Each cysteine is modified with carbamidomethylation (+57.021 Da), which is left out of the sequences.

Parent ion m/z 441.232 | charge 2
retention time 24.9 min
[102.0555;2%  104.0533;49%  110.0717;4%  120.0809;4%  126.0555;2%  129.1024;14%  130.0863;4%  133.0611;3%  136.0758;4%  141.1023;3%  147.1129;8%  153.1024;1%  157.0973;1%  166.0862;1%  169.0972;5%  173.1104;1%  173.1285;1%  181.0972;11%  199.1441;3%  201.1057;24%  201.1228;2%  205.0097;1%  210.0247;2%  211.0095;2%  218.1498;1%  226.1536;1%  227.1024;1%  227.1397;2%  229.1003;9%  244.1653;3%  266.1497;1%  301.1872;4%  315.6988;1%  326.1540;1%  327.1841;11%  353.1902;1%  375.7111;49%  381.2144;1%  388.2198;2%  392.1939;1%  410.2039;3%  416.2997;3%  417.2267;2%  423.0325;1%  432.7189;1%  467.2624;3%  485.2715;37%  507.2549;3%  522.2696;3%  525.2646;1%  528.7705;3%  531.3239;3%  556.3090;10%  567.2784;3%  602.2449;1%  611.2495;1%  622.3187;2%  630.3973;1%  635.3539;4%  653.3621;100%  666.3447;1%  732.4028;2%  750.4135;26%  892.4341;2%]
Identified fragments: {"653.36": "y7", "104.05": "imm(M)", "375.71": "y8^2", "485.27": "y5", "750.41": "y8", "201.11": "a2", "129.10": "y1-H2O", "327.18": "y7^2", "556.31": "y6", "229.10": "b2", "147.11": "y1", "169.10": "internal PA", "130.09": "y1-NH3", "635.35": "y7-H2O", "301.19": "y3", "141.10": "internal PA-CO", "244.17": "y2", "410.20": "internal PAPSG", "507.25": "internal PPAPSG", "467.26": "y5-H2O", "388.22": "y4", "732.40": "y8-H2O", "227.14": "y2-NH3", "326.15": "b3", "432.72": "prec-NH3^2", "266.15": "internal PPA", "226.15": "y2-H2O"}
Call: MPPAPSGPK - 0.99
Mods: none; Elemental formula: C39H64N10O11S; Theoretical neutral mass: 880.4477 Da; Share of listed intensity explained: 82%; Backbone bonds with an ion: 8 of 8; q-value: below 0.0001; From protein: Protein piccolo (PCLO, Q9Y6V0); Protein positions: 1125-1133; Species: Homo sapiens

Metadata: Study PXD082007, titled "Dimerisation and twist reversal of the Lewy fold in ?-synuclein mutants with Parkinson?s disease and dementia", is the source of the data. Derived from Homo sapiens. Experimental condition: material: brain; extract: sarkosyl-insoluble fraction; clinical group: Parkinson's disease; method: label-free LC-MS/MS, Q Exactive Plus. Digestion of the proteins employed trypsin. The data were collected using HCD fragmentation.